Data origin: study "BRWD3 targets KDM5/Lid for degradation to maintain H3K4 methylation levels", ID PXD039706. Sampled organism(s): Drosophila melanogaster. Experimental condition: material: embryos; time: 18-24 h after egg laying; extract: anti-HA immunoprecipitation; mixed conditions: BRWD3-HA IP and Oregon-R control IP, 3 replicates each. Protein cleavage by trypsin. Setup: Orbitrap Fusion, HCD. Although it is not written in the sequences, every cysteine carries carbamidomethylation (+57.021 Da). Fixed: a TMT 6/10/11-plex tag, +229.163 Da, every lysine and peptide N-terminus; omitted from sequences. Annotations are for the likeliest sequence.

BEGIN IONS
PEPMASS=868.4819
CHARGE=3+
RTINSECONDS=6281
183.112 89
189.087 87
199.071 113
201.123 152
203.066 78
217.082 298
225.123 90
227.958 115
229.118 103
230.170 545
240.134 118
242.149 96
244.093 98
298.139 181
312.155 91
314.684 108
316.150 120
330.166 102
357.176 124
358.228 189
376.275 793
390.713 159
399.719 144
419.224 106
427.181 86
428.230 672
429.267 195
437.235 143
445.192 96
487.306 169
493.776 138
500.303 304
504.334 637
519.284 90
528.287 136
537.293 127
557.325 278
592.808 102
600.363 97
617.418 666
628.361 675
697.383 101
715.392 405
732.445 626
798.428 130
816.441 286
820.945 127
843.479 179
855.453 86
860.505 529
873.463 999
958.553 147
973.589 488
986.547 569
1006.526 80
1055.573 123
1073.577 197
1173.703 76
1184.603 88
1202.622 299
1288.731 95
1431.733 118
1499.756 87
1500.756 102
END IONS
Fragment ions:
183.112  int. LS-H2O
189.087  int. ST
199.071  int. SE-H2O
201.123  int. LS
203.066  int. DS
217.082  int. SE
229.118  int. LD
230.170  cleaved tag
242.149  int. LQ
244.093  int. QD
298.139  int. LDS-H2O
312.155  int. LSE-H2O
316.150  int. LDS
330.166  int. LSE
357.176  int. LQD
358.228  b1+
376.275  y1+
429.267  b2+
445.192  int. SELD
500.303  b3+
504.334  y2+
557.325  b4+
600.363  a5+
617.418  y3+
628.361  b5+
697.383  b6-H2O+
715.392  b6+
732.445  y4+
798.428  b7-H2O+
816.441  b7+
843.479  y5-NH3+
855.453  b8-H2O+
860.505  y5+
873.463  b8+
958.553  a9+
973.589  y6+
986.547  b9+
1055.573  b10-H2O+
1073.577  b10+
1173.703  y8+
1184.603  b11-H2O+
1202.622  b11+
1288.731  y9+
1499.756  b14-H2O+
1500.756  b14-H2O+ 13C
Leading candidate: QAAGASTGLSELDSLLQDLQK
Probability: 0.99
Chemical formula: C106[13C]8H193N27[15N]2O39 | Mass error: +0.7 ppm | Intensity explained: 81% | Backbone bonds with an ion: 19 of 20 | Neutral mass: 2602.424 Da | Order not fixed by the main ion series: S14-L15